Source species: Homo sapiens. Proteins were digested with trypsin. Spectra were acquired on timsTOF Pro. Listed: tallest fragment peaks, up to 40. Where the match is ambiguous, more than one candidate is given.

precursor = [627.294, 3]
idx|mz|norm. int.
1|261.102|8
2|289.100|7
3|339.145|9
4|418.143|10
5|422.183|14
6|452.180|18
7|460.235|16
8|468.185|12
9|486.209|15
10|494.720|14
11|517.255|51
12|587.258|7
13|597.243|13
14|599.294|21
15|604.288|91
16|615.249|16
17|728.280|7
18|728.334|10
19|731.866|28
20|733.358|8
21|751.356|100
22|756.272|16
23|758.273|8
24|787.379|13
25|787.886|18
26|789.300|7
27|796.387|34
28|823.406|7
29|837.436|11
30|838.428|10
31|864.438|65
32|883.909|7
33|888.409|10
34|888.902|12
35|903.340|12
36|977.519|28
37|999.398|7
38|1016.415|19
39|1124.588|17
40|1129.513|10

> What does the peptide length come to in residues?
The peptide is 17 residues long.

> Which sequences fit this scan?
* NC[Propionamide]ESGGHFIIFSGGMPR: 0.99

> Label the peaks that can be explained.
460.235	y4
517.255	y5
604.288	y6
751.356	y7
864.438	y8
977.519	y9
1124.588	y10
731.866	y14^2+
796.387	y15^2+
289.100	b2
418.143	b3
756.272	b7
903.340	b8
452.180	b8^2+
1016.415	b9
1129.513	b10
587.258	y6-NH3
733.358	y7-H2O
787.379	y15-H2O^2+
787.886	y15-NH3^2+
999.398	b9-NH3
261.102	a2
728.280	a7

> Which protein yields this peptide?
Lethal(2) giant larvae protein homolog 1 (LLGL1, Q15334), residues 298 to 314.

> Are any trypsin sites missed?
It has none.

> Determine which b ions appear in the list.
b2, b3, b7, b8, b9 and b10.